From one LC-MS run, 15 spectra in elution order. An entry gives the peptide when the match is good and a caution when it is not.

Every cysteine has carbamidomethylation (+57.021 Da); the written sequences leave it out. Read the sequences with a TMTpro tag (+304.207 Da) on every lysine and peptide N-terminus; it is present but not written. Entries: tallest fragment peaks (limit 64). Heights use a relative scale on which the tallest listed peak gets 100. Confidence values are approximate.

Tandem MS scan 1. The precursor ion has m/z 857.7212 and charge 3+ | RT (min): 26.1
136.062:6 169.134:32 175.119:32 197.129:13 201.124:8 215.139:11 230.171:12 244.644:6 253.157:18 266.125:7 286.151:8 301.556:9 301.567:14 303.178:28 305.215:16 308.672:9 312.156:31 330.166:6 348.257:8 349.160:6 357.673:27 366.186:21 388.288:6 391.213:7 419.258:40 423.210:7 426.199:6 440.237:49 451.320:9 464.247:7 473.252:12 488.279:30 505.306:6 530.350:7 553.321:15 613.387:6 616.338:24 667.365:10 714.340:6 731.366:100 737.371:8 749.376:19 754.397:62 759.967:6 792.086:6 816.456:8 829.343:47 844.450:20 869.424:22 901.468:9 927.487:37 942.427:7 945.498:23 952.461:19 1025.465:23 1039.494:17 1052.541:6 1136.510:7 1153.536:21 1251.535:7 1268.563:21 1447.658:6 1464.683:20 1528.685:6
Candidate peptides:
  NS[Phospho]QDITPVDNSM[Oxidation]DSNIHQR: firm, 99%
Interpreted peaks:
169.13  internal-PV-CO
175.12  y1+
197.13  internal-PV
215.14  internal-IT
266.13  internal-HQ
286.15  y2-NH3+
303.18  y2+
305.22  cleaved tag
312.16  internal-PVD
330.17  internal-DIT
419.26  b1+
423.21  y3-NH3+
426.20  internal-PVDN
440.24  y3+
488.28  b2-H3PO4+
553.32  y4+
616.34  b3-H3PO4+
667.37  y5+
731.37  b4-H3PO4+
737.37  y6-NH3+
754.40  y6+
829.34  b4+
844.45  b5-H3PO4+
869.42  y7+
942.43  b5+
945.50  b6-H3PO4+
952.46  y8-CH4SO+
1025.47  b6-H2O+
1039.49  y9-CH4SO+
1153.54  y10-CH4SO+
1268.56  y11-CH4SO+
1464.68  y13-CH4SO+
1528.69  y13+

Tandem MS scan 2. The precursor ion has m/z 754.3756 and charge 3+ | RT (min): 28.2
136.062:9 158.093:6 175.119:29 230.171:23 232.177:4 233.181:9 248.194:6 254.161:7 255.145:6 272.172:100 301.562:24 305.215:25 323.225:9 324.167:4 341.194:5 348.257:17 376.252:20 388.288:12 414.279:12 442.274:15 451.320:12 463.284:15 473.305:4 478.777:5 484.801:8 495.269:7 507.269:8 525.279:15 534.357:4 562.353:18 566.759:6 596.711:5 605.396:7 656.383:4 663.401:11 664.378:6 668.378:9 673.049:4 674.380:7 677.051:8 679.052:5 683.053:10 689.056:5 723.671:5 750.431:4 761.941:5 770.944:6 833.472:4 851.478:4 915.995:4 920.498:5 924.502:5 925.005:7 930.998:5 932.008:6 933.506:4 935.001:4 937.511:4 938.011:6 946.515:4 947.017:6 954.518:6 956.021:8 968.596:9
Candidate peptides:
  ASVTSTS[Phospho]TSKPSS[Phospho]PR: tentative, 45%
  ASVTSTSTS[Phospho]KPSS[Phospho]PR: speculative, 30%
  ASVTSTST[Phospho]SKPSS[Phospho]PR: speculative, 15%
  ASVTST[Phospho]STSKPSS[Phospho]PR: speculative, 5%
The site of the modification is ambiguous.
Interpreted peaks (best match):
158.09  y1-NH3+
175.12  y1+
254.16  y2-H2O+
255.15  y2-NH3+
272.17  y2+
305.22  cleaved tag
341.19  y3-H3PO4+
348.26  a1+
376.25  b1+
463.28  b2+
525.28  y5-H3PO4+
534.36  a3+
562.35  b3+
663.40  b4+
750.43  b5+
770.94  b10-H3PO4++
833.47  b6-H2O+
851.48  b6+
920.50  b7-H3PO4+

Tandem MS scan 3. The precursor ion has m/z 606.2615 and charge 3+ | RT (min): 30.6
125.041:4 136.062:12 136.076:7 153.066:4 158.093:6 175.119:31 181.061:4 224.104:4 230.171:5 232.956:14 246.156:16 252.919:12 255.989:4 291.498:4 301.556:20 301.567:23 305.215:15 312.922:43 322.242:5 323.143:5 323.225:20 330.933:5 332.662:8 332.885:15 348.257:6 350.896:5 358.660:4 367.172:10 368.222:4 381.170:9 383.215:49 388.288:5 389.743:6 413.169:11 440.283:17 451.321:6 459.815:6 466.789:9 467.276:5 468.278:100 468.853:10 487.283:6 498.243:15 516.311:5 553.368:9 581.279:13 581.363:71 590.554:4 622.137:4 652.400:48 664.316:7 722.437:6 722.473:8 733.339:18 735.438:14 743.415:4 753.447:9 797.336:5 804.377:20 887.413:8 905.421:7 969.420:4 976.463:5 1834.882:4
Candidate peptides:
  YLATAS[Phospho]T[Phospho]M[Oxidation]DHAR: fair, 80%
  YLAT[Phospho]AS[Phospho]TM[Oxidation]DHAR: speculative, 15%
  YLAT[Phospho]AST[Phospho]M[Oxidation]DHAR: speculative, 5%
The site of the modification is ambiguous.
Interpreted peaks (best match):
136.08  imm Y
158.09  y1-NH3+
175.12  y1+
246.16  y2+
305.22  cleaved tag
323.14  y5++
383.22  y3+
440.28  a1+
468.28  b1+
498.24  y4+
553.37  a2+
581.28  y5-CH4SO+
581.36  b2+
652.40  b3+
735.44  b4-H2O+
753.45  b4+

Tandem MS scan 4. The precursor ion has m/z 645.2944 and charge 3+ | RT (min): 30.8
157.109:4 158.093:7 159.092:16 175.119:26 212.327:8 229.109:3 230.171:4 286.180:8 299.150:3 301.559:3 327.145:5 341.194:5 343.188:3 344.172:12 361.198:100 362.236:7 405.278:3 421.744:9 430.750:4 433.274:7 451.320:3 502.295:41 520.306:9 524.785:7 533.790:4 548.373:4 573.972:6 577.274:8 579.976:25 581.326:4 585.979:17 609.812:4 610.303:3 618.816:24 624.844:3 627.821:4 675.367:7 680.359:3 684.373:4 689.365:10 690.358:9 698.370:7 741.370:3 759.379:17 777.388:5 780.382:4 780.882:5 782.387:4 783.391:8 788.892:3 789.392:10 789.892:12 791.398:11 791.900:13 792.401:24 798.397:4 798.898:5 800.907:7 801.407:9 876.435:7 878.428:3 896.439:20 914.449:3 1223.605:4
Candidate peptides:
  GAS[Phospho]PSRHS[Phospho]ISEWR: tentative, 60%
  GAS[Phospho]PS[Phospho]RHSISEWR: speculative, 35%
The site of the modification is ambiguous.
Interpreted peaks (best match):
157.11  y1-H2O+
158.09  y1-NH3+
159.09  imm W
175.12  y1+
341.19  internal-PSR
343.19  y2-H2O+
344.17  y2-NH3+
361.20  y2+
362.24  b1+
405.28  a2+
421.74  b6-H3PO4++
433.27  b2+
502.30  b3-H3PO4+
577.27  y4+
618.82  y10-H3PO4++
690.36  y5+
759.38  y6-H3PO4+
896.44  y7-H3PO4+

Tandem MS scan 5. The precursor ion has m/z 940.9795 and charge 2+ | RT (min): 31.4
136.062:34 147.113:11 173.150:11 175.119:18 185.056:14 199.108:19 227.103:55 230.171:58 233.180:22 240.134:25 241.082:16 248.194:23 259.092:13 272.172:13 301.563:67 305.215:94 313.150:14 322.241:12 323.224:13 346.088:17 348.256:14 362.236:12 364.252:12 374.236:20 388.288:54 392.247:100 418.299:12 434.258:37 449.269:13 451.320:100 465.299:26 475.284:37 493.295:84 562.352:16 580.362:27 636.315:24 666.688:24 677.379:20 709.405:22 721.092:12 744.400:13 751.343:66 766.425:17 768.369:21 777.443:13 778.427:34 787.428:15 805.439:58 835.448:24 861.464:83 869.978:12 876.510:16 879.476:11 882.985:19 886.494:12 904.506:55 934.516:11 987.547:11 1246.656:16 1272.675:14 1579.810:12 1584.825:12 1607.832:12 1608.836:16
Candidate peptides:
  STPSQVTS[Phospho]EEK: good, 95%
  STPSQVT[Phospho]SEEK: speculative, 5%
The site of the modification is ambiguous.
Interpreted peaks (best match):
305.22  cleaved tag
313.15  internal-PSQ
364.25  a1+
392.25  b1+
451.32  y1+
465.30  a2+
475.28  b2-H2O+
493.30  b2+
562.35  a3+
580.36  y2+
677.38  b4+
709.41  y3+
777.44  a5+
778.43  y4-H3PO4+
787.43  b5-H2O+
805.44  b5+
876.51  a6+
879.48  y5-H3PO4+
886.49  b6-H2O+
904.51  b6+
987.55  b7-H2O+

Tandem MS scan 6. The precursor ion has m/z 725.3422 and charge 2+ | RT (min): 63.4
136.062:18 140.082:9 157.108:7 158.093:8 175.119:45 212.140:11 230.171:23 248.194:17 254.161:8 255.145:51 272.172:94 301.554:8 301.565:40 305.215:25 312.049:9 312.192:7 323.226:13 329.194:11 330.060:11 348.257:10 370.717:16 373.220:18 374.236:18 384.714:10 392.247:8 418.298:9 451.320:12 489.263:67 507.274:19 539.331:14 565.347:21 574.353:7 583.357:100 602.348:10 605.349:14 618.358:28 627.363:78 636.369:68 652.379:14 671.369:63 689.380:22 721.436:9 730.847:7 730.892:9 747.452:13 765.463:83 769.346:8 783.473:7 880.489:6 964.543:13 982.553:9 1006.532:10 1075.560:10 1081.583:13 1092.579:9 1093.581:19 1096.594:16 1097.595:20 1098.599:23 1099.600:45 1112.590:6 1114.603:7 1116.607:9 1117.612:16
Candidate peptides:
  S[Phospho]DIS[Phospho]PLTPR: good, 95%
Interpreted peaks:
157.11  y1-H2O+
158.09  y1-NH3+
175.12  y1+
254.16  y2-H2O+
255.15  y2-NH3+
272.17  y2+
305.22  cleaved tag
312.19  internal-PLT
373.22  y3+
489.26  b2-H3PO4+
565.35  y5-H2O+
583.36  y5+
602.35  b3-H3PO4+
652.38  y6-H3PO4+
765.46  y7-H3PO4+
769.35  b4-H3PO4+
880.49  y8-H3PO4+

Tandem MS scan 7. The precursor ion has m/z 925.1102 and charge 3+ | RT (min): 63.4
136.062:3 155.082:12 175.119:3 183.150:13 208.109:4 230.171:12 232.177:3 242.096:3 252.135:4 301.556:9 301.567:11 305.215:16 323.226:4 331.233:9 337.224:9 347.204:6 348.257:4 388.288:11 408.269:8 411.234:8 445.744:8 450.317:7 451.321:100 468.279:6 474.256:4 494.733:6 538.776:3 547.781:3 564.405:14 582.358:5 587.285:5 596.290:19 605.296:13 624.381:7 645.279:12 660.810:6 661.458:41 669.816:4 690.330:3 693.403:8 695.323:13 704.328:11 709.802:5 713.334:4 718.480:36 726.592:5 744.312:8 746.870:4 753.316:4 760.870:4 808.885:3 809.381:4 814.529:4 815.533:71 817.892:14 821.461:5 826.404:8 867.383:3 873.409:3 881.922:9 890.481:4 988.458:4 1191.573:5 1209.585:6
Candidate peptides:
  YRS[Phospho]QSGEDES[Phospho]LNQPGPIK: good, 85%
  YRS[Phospho]QS[Phospho]GEDESLNQPGPIK: speculative, 15%
The site of the modification is ambiguous.
Interpreted peaks (best match):
155.08  internal-PG
252.14  internal-PGP
305.22  cleaved tag
331.23  y3++
347.20  b3-H3PO4++
408.27  y5++
411.23  b4-H3PO4++
451.32  y1+
468.28  b1+
494.73  b5-H2O++
547.78  b7-H3PO4++
564.41  y2+
605.30  b8-H3PO4++
624.38  b2+
645.28  b8-H2O++
661.46  y3+
669.82  b9-H3PO4++
693.40  b3-H3PO4+
709.80  b9-H2O++
718.48  y4+
753.32  b10-H3PO4++
815.53  y5+
821.46  b4-H3PO4+
988.46  b5-H2O+
1209.59  b8-H3PO4+

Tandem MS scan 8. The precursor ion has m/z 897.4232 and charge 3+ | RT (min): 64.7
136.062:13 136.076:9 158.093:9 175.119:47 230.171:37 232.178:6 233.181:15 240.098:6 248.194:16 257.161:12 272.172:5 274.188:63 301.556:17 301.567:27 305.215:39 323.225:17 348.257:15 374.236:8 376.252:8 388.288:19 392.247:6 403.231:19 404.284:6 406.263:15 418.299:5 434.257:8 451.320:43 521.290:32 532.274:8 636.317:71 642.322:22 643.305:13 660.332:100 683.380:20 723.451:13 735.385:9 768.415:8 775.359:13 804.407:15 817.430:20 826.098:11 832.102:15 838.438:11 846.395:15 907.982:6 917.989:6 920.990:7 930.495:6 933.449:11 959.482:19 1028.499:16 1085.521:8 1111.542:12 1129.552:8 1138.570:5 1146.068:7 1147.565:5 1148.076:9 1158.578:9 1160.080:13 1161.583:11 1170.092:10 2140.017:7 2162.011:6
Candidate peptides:
  TDDVS[Phospho]EKTS[Phospho]LADQEEVR: good, 95%
Interpreted peaks:
158.09  y1-NH3+
175.12  y1+
257.16  y2-NH3+
274.19  y2+
305.22  cleaved tag
403.23  y3+
406.26  b1+
521.29  b2+
532.27  y4+
636.32  b3+
642.32  y5-H2O+
643.31  y5-NH3+
660.33  y5+
683.38  b7-H3PO4++
735.39  b4+
775.36  y6+
804.41  b5-H3PO4+
846.40  y7+
933.45  b6-H3PO4+
959.48  y8+
1028.50  y9-H3PO4+
1129.55  y10-H3PO4+

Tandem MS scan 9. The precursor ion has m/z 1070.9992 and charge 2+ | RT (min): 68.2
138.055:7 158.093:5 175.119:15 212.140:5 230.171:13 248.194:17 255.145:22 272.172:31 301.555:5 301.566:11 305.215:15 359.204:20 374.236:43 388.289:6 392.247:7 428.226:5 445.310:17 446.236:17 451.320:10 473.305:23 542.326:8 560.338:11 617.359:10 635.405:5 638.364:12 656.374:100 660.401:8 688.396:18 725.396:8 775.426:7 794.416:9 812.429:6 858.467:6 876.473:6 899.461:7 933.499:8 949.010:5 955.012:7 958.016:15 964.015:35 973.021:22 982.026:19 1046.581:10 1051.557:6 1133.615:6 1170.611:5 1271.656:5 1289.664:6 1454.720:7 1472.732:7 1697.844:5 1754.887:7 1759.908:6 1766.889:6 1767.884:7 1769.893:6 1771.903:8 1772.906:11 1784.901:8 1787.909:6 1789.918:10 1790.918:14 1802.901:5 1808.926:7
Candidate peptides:
  S[Phospho]VSGASTGLSSS[Phospho]PLSSPR: good, 90%
  SVS[Phospho]GASTGLSSS[Phospho]PLSSPR: speculative, 5%
The site of the modification is ambiguous.
Interpreted peaks (best match):
158.09  y1-NH3+
175.12  y1+
255.15  y2-NH3+
272.17  y2+
305.22  cleaved tag
359.20  y3+
428.23  y4-H2O+
446.24  y4+
473.31  b2-H3PO4+
560.34  b3-H3PO4+
617.36  b4-H3PO4+
638.36  y6-H2O+
656.37  y6+
688.40  b5-H3PO4+
725.40  y7-H3PO4+
775.43  b6-H3PO4+
812.43  y8-H3PO4+
876.47  b7-H3PO4+
899.46  y9-H3PO4+
933.50  b8-H3PO4+
1046.58  b9-H3PO4+
1133.62  b10-H3PO4+
1170.61  y12-H3PO4+
1472.73  y16-H3PO4+

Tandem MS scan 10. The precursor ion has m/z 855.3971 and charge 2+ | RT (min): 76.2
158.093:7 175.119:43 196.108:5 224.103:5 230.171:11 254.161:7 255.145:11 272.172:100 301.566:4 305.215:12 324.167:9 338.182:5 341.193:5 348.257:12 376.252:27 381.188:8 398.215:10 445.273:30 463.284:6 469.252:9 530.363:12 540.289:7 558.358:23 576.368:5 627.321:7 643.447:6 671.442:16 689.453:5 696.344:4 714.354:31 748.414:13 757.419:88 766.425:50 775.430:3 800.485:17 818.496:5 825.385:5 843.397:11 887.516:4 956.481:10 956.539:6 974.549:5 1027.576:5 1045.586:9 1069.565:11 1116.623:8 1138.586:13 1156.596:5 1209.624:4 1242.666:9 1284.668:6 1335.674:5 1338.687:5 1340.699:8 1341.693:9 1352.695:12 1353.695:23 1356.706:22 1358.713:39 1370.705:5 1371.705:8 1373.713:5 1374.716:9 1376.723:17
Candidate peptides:
  AS[Phospho]LLESSAAGS[Phospho]PR: firm, 99%
Interpreted peaks:
158.09  y1-NH3+
175.12  y1+
254.16  y2-H2O+
255.15  y2-NH3+
272.17  y2+
305.22  cleaved tag
341.19  y3-H3PO4+
348.26  a1+
376.25  b1+
398.22  y4-H3PO4+
445.27  b2-H3PO4+
469.25  y5-H3PO4+
540.29  y6-H3PO4+
558.36  b3-H3PO4+
627.32  y7-H3PO4+
671.44  b4-H3PO4+
714.35  y8-H3PO4+
800.49  b5-H3PO4+
843.40  y9-H3PO4+
887.52  b6-H3PO4+
956.48  y10-H3PO4+
974.55  b7-H3PO4+
1045.59  b8-H3PO4+
1069.57  y11-H3PO4+
1116.62  b9-H3PO4+

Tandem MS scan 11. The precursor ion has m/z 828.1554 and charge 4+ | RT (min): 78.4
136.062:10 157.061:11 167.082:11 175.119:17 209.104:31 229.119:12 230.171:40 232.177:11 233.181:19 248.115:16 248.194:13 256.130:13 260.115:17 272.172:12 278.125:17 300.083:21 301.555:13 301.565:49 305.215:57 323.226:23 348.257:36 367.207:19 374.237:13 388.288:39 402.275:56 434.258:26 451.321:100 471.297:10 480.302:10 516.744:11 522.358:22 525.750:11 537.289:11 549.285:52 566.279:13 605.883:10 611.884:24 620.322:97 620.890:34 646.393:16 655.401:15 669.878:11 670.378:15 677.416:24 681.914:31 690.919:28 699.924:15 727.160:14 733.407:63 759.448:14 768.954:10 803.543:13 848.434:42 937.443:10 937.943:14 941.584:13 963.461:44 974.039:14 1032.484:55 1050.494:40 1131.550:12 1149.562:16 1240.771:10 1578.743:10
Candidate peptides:
  EDALDDSVSSSS[Phospho]VHASPLASS[Phospho]PVRK: speculative, 25%
  EDALDDSVSSS[Phospho]SVHASPLASS[Phospho]PVRK: speculative, 20%
  EDALDDSVSS[Phospho]SSVHASPLASS[Phospho]PVRK: speculative, 20%
  EDALDDSVSSSSVHAS[Phospho]PLASS[Phospho]PVRK: speculative, 10%
The site of the modification is ambiguous.
Interpreted peaks (best match):
209.10  internal-HA
229.12  internal-LD
256.13  internal-ASP
305.22  cleaved tag
402.28  y4++
434.26  b1+
451.32  y1+
480.30  y6-H3PO4++
549.29  b2+
620.32  b3+
620.89  y9-H3PO4++
669.88  y9++
670.38  y9++ M+1
699.92  y11-H3PO4++
733.41  b4+
803.54  y4+
848.43  b5+
937.44  b16-H3PO4++
937.94  b16-H3PO4++ M+1
963.46  b6+
1032.48  b7-H2O+
1050.49  b7+
1131.55  b8-H2O+
1149.56  b8+
1240.77  y9-H3PO4+
1578.74  b13-H3PO4+

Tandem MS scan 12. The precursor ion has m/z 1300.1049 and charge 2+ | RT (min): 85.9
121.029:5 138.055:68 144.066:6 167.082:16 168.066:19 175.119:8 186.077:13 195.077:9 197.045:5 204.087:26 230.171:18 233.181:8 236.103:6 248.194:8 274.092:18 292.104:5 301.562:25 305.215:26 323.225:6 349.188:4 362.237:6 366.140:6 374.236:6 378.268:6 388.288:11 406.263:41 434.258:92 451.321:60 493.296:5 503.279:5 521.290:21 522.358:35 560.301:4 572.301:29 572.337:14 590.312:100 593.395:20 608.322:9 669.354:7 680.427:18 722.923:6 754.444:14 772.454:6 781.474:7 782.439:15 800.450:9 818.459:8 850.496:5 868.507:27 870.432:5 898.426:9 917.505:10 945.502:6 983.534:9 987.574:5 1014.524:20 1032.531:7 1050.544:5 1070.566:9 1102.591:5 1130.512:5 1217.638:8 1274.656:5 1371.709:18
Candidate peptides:
  ESS[Phospho]PLYS[Phospho]PGFSDSTSAAK: tentative, 45%
  ESSPLY[Phospho]S[Phospho]PGFSDSTSAAK: tentative, 45%
  ESS[Phospho]PLY[Phospho]SPGFSDSTSAAK: speculative, 5%
The site of the modification is ambiguous.
Interpreted peaks (best match):
305.22  cleaved tag
406.26  a1+
434.26  b1+
451.32  y1+
493.30  a2+
503.28  b2-H2O+
521.29  b2+
522.36  y2+
590.31  b3-H3PO4+
593.40  y3+
680.43  y4+
781.47  y5+
800.45  b5-H3PO4+
850.50  y6-H2O+
868.51  y6+
870.43  a5+
898.43  b5+
983.53  y7+
1070.57  y8+
1130.51  b7-H3PO4+
1217.64  y9+
1274.66  y10+
1371.71  y11+

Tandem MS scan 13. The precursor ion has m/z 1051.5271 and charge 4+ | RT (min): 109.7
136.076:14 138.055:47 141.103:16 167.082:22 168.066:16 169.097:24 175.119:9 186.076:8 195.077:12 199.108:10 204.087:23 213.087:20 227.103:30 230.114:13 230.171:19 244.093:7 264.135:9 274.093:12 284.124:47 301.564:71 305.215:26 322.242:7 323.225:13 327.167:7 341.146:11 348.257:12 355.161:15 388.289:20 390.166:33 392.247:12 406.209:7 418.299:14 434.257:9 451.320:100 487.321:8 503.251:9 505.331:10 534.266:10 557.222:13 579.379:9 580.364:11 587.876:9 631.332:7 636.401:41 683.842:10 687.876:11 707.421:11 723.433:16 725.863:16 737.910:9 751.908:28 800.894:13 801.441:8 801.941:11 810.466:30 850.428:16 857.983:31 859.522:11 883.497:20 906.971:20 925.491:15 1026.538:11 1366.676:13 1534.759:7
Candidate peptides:
  SLHTAS[Phospho]PSHGIQVLPEYLPADAPAPDQTDSSGQK: fair, 65%
  SLHT[Phospho]ASPSHGIQVLPEYLPADAPAPDQTDSSGQK: speculative, 25%
  SLHTASPS[Phospho]HGIQVLPEYLPADAPAPDQTDSSGQK: speculative, 5%
The site of the modification is ambiguous.
Interpreted peaks (best match):
136.08  imm Y
284.12  internal-PAD
305.22  cleaved tag
341.15  internal-PDQ
355.16  internal-PADA
390.17  internal-PEY
392.25  b1+
451.32  y1+
487.32  b2-H2O+
503.25  internal-LPEY
505.33  b2+
534.27  b12+++
557.22  internal-PDQTD
579.38  y2+
631.33  b10-H3PO4++
636.40  y3+
683.84  y10++
687.88  b11-H3PO4++
723.43  y4+
751.91  b12-H3PO4++
800.89  b12++
801.44  b13-H3PO4++
801.94  b13-H3PO4++ M+1
810.47  y5+
850.43  b13++
857.98  b14-H3PO4++
883.50  b6-H3PO4+
906.97  b14++
925.49  y6+
1026.54  y7+
1366.68  y10+
1534.76  y12+

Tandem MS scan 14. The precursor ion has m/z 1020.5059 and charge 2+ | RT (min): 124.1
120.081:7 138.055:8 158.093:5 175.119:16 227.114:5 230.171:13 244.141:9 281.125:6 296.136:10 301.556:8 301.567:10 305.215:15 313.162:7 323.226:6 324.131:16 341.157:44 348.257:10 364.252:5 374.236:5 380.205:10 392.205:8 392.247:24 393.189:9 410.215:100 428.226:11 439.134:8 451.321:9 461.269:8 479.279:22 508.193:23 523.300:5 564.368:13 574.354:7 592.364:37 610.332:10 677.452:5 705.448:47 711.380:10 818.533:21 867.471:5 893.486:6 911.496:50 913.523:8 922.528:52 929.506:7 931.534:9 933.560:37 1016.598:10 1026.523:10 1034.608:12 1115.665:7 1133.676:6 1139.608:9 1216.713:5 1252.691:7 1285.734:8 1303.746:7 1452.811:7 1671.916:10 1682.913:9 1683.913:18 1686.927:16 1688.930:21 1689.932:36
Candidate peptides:
  SSLLLDTVTS[Phospho]IPSS[Phospho]R: tentative, 45%
  SSLLLDTVT[Phospho]SIPSS[Phospho]R: speculative, 35%
  SSLLLDTVTSIPS[Phospho]S[Phospho]R: speculative, 15%
The site of the modification is ambiguous.
Interpreted peaks (best match):
158.09  y1-NH3+
175.12  y1+
244.14  y2-H3PO4+
305.22  cleaved tag
364.25  a1+
392.25  b1+
428.23  y4-H3PO4+
461.27  b2-H2O+
479.28  b2+
508.19  y4-H2O+
564.37  a3+
574.35  b3-H2O+
592.36  b3+
677.45  a4+
705.45  b4+
818.53  b5+
933.56  b6+
1016.60  b7-H2O+
1034.61  b7+
1115.67  b8-H2O+
1133.68  b8+
1216.71  b9-H2O+
1303.75  b10-H3PO4+

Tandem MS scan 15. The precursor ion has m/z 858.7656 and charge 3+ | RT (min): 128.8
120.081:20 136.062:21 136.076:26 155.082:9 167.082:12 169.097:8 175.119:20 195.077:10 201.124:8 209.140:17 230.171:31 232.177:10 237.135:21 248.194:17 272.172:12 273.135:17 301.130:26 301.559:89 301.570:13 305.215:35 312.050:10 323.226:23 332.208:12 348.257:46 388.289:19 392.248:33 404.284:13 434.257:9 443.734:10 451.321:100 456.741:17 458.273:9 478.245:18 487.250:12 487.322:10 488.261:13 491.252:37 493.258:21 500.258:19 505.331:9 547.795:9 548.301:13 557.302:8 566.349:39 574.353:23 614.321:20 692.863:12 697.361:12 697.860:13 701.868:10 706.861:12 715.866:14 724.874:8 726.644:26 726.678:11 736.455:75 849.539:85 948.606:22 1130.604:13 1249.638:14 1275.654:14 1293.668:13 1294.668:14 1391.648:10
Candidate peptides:
  SLS[Phospho]TS[Phospho]GESLYHVLGLDK: speculative, 30%
  SLS[Phospho]T[Phospho]SGESLYHVLGLDK: speculative, 25%
  SLS[Phospho]TSGES[Phospho]LYHVLGLDK: speculative, 25%
  SLST[Phospho]S[Phospho]GESLYHVLGLDK: speculative, 5%
The site of the modification is ambiguous.
Interpreted peaks (best match):
136.08  imm Y
305.22  cleaved tag
392.25  b1+
451.32  y1+
487.32  b2-H2O+
505.33  b2+
566.35  y2+
574.35  b3-H3PO4+
736.46  y4+
849.54  y5+
948.61  y6+
1391.65  b10-H3PO4+

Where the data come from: The sample was sourced from Mus musculus. Recorded for this sample: material: brain. The protease used was trypsin. MS instrument: Q Exactive HF | fragmentation: HCD.